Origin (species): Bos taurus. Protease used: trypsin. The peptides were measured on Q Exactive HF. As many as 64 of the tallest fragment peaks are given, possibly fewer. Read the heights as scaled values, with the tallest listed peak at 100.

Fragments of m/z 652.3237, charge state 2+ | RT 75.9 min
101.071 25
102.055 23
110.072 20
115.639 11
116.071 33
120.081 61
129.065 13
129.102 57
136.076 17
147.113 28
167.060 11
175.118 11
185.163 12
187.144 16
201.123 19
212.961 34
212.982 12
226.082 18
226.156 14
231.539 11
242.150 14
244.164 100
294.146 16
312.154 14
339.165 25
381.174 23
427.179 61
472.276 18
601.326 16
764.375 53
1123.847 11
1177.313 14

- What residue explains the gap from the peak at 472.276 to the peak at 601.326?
  gap=129.050; residue=glutamate (E); residue mass=129.043

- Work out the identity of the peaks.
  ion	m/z
y1	147.113
y2	244.164
y4	472.276
y5	601.326
y6	764.375
b3	312.154
b4	427.179
y1-H2O	129.102
y2-H2O	226.156
b3-H2O	294.146
imm(Q)	101.071
imm(E)	102.055
imm(Y)	136.076

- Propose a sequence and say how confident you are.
  (-17.03)-QSLDIYELDPK
Estimated probability: 0.99

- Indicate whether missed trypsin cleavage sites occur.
  The peptide contains none.

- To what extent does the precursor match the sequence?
  Using the theoretical m/z of 652.3245, one obtains an error of -1.2 ppm.